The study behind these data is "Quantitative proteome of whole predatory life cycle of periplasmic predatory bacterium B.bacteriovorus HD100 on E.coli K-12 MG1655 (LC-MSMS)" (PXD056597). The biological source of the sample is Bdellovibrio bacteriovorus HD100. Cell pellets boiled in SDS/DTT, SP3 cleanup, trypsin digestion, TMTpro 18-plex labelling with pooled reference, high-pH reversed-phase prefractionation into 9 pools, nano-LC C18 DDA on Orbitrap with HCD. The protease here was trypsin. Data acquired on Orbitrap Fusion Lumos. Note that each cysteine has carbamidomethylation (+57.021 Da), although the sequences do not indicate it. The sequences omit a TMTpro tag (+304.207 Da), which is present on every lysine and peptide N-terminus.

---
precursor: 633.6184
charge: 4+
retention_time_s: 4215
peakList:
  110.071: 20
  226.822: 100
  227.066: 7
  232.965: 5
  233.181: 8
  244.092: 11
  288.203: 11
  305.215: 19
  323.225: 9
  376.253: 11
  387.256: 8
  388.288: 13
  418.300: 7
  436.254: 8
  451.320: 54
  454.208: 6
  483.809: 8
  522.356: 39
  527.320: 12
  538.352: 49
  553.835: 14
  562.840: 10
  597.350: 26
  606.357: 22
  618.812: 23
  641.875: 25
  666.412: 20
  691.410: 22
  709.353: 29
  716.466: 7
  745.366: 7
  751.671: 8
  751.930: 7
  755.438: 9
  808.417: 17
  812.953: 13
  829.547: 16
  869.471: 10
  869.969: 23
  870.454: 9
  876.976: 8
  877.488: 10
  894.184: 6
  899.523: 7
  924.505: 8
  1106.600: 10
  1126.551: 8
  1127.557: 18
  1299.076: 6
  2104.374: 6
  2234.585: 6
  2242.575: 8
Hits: {"AIQVLHSASAVQDQLQSK": "near certain, 99%"}
PTMs: only the fixed ones
Chemical formula: C98[13C]14H189N27[15N]4O34
Theoretical neutral mass: 2530.4364 Da
Cleavages seen: 15 of 17
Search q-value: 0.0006
Protein: LexA repressor (lexA, Q6MHM9)
Precursor neutral mass: 2530.444 Da
Interpreted peaks: 110.071 immonium H | 244.092 QD internal | 305.215 intact tag | 376.253 b1 | 451.320 y1 | 483.809 b6^2+ | 527.320 b7^2+ | 538.352 y2 | 553.835 b8-18^2+ | 562.840 b8^2+ | 597.350 b9-18^2+ | 606.357 b9^2+ | 641.875 b10^2+ | 666.412 y3 | 691.410 b11^2+ | 716.466 b4 | 755.438 b12^2+ | 812.953 b13^2+ | 829.547 b5 | 876.976 b14^2+